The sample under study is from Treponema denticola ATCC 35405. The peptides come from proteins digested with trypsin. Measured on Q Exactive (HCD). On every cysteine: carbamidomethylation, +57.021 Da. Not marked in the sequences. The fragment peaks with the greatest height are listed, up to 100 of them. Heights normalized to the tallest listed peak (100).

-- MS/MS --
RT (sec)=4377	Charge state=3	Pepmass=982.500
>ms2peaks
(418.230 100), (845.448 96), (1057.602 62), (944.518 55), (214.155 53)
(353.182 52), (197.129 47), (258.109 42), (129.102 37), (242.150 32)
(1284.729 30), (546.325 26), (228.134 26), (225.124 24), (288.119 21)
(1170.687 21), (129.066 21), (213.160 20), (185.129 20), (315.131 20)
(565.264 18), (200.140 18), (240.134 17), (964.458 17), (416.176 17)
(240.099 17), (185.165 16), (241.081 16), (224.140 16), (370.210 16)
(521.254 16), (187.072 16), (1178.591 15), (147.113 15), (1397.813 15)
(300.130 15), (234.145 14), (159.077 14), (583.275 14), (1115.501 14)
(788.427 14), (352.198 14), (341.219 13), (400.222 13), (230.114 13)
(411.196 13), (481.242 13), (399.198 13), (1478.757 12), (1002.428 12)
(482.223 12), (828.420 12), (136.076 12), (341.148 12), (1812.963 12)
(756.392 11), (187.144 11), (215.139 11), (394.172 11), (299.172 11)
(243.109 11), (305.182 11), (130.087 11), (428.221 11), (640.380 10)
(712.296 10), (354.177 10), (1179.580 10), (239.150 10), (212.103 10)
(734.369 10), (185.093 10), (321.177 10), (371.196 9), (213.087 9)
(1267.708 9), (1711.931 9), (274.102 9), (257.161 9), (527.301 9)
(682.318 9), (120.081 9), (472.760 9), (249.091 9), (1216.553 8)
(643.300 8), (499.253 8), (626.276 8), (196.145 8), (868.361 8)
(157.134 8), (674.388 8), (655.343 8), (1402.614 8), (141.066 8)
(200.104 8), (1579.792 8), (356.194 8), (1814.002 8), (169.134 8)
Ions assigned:
ion	m/z
y1	147.11
y2	234.15
y3	321.18
y4	418.23
y5	546.33
y6	674.39
y7	788.43
y8	845.45
y9	944.52
y9++	472.76
y10	1057.60
y11	1170.69
y12	1284.73
y13	1397.81
y16	1711.93
b2	242.15
b3	370.21
b4	499.25
y1-H2O	129.10
y1-NH3	130.09
y4-H2O	400.22
y8-NH3	828.42
y12-NH3	1267.71
b2-H2O	224.14
b2-NH3	225.12
b3-H2O	352.20
b3-NH3	353.18
b4-H2O	481.24
b4-NH3	482.22
b5-NH3	583.28
b9-H2O	1002.43
b10-H2O	1115.50
b11-H2O	1216.55
b13-H2O	1402.61
a2	214.16
int TG-H2O	141.07
int TG	159.08
int PS	185.09
int LV-CO	185.17
int EG	187.07
int IT-CO	187.14
int IT-H2O	197.13
int LN-CO	200.14
int LV	213.16
int IT	215.14
int LN	228.13
int QE-CO	230.11
int QE-H2O	240.10
int NQ	243.11
int TM[Oxidation]	249.09
int QK	257.16
int QE	258.11
int SEG	274.10
int TGE	288.12
int GNQ	300.13
int GEQ	315.13
int LNI	341.22
int QLN	356.19
int LQE	371.20
int VGNQ	399.20
int TGEQ	416.18
Call: QLQETM[Oxidation]SEGITGEQLNILVGNQKPSSK (near certain)
Modifications: oxidation on M6
Formula: C123H209N35O46S
Calculated monoisotopic mass: 2944.4812 Da
Share of listed intensity explained: 74%
Protein's organism: Treponema denticola
Precursor neutral mass: 2944.478 Da